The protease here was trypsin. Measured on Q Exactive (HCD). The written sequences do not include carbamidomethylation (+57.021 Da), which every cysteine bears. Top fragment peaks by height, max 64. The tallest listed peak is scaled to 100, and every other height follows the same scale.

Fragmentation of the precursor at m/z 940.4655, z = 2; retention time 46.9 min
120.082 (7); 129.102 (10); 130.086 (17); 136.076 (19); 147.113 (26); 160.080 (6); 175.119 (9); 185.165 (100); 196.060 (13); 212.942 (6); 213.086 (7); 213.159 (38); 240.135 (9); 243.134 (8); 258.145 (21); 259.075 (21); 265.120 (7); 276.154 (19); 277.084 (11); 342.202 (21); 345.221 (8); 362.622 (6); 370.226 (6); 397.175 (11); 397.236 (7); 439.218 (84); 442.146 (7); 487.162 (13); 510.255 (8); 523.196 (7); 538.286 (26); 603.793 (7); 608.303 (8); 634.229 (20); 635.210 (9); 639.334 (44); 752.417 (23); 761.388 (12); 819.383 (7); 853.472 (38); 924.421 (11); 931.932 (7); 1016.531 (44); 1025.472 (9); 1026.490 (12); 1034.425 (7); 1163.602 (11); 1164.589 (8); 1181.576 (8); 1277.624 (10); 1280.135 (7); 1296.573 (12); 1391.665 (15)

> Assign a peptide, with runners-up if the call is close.
VIEM[Oxidation]NNFYTLTVYEK [confident]

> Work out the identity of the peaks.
{"immonium F": 120.08, "y1-H2O": 129.10, "y1-NH3": 130.09, "immonium Y": 136.08, "y1": 147.11, "a2": 185.17, "b2": 213.16, "int IE": 243.13, "y2-H2O": 258.15, "int EM[Oxidation]-H2O": 259.08, "int YT": 265.12, "y2": 276.15, "int EM[Oxidation]": 277.08, "b3": 342.20, "y3": 439.22, "int M[Oxidation]NNF": 523.20, "y4": 538.29, "y5": 639.33, "y6": 752.42, "y7": 853.47, "p-NH3++": 931.93, "y8": 1016.53, "y9": 1163.60, "y10": 1277.62, "y11": 1391.67}

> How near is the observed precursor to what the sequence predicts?
Error +4.8 ppm vs. calculated m/z 940.4610.